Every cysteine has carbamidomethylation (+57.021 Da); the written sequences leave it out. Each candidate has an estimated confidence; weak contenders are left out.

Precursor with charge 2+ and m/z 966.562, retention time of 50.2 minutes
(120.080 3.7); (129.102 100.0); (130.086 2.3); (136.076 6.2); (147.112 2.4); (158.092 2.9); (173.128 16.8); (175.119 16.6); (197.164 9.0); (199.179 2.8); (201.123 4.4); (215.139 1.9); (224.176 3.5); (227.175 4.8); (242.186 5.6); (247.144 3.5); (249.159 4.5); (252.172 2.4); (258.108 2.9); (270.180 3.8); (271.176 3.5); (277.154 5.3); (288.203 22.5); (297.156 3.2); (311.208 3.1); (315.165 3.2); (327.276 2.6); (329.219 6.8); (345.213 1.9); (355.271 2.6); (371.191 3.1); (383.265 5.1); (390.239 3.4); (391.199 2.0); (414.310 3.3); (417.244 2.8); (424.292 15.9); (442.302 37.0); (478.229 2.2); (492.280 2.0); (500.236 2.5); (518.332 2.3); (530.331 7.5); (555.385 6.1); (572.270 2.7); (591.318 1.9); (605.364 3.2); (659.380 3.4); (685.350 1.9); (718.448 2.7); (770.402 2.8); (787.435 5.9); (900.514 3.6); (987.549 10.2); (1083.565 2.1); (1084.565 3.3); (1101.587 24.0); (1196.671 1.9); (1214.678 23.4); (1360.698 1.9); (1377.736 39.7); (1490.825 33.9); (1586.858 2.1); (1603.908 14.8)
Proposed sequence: SLKIIYLNSIQELEIR (firm)
Modified residues: none
Molecular formula: C88H150N22O26
Monoisotopic mass: 1931.1092 Da
Intensity explained: 71%
Backbone bonds with an ion: 14 of 15
Measured neutral mass: 1931.109 Da
Peak annotations: 136.076 Y immonium; 158.092 y1-NH3; 173.128 a2; 175.119 y1; 199.179 internal-II-CO; 201.123 b2; 227.175 internal-II; 242.186 internal-LK; 249.159 internal-IY-CO; 258.108 internal-QE; 271.176 y2-NH3; 277.154 internal-IY; 288.203 y2; 297.156 internal-LNS-H2O; 311.208 b3-H2O; 315.165 internal-LNS; 329.219 b3; 355.271 internal-LKI; 371.191 internal-IQE; 390.239 internal-IIY; 391.199 internal-YLN; 414.310 a4; 417.244 y3; 424.292 b4-H2O; 442.302 b4; 478.229 internal-YLNS; 500.236 internal-QELE; 518.332 internal-KIIY; 530.331 y4; 555.385 b5; 659.380 y5; 718.448 b6; 770.402 y6-NH3; 787.435 y6; 900.514 y7; 987.549 y8; 1083.565 y9-H2O; 1084.565 y9-NH3; 1101.587 y9; 1196.671 y10-H2O; 1214.678 y10; 1360.698 y11-NH3; 1377.736 y11; 1490.825 y12; 1586.858 y13-NH3; 1603.908 y13

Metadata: The sample: run type: standard. Dissociation method: HCD. Source: synthetic peptides.